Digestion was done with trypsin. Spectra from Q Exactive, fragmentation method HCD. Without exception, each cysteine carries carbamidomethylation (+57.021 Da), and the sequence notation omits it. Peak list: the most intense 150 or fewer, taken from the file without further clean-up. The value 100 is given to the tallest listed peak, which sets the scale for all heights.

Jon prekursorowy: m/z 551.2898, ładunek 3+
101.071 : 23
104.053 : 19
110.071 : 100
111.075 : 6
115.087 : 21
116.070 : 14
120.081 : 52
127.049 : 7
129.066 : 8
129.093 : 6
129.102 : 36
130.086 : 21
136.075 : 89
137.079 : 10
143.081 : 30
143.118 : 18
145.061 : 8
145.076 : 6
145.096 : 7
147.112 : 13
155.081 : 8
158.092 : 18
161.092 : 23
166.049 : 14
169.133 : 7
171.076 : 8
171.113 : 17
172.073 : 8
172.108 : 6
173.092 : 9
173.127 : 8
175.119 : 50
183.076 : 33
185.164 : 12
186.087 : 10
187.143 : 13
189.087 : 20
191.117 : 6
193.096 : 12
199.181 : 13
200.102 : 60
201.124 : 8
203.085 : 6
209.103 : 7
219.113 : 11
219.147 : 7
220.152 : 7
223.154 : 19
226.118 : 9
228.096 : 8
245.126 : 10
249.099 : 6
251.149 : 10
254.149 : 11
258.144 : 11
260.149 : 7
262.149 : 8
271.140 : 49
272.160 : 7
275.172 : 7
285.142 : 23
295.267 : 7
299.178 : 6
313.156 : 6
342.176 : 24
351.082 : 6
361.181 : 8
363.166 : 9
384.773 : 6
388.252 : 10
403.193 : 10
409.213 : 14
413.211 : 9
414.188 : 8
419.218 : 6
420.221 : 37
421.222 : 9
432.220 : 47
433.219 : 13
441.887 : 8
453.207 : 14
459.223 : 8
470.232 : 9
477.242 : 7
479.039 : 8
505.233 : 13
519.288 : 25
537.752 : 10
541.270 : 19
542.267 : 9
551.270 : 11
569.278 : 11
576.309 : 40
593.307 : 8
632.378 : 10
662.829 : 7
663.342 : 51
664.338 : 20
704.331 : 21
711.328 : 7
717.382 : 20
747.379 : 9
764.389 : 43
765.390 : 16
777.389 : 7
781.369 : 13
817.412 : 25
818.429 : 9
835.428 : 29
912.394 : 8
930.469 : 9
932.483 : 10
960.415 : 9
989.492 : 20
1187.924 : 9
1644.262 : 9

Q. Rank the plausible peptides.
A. AQAAQAYLATSGVSASR (high, 90%)

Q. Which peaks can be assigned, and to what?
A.
y1	175.119
y2	262.149
y4	420.221
y5	519.288
y5++	260.149
y6	576.309
y7	663.342
y8	764.389
y9	835.428
b2	200.102
b3	271.140
b4	342.176
b5	470.232
b6	541.270
b7	704.331
b8	817.412
b10	989.492
y1-NH3	158.092
y2-NH3	245.126
y4-NH3	403.193
y9-H2O++	409.213
b2-NH3	183.076
b5-NH3	453.207
a2	172.108
internal AA-CO	115.087
internal SG-H2O	127.049
internal AA	143.081
internal SG	145.061
internal AT-CO	145.096
internal AT-H2O	155.081
internal TS-CO	161.092
internal TS-H2O	171.076
internal AT	173.092
internal TS	189.087
internal VSA	258.144
internal QAY	363.166
immonium Q	101.071
immonium Y	136.075
immonium Y iso1	137.079
y4 iso1	421.222
y8 iso1	765.390

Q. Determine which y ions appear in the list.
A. y1, y2, y4, y5, y6, y7, y8 and y9.

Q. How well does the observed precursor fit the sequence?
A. That is an error of +9.1 ppm, since the calculated m/z is 551.2848.

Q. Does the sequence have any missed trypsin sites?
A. Zero.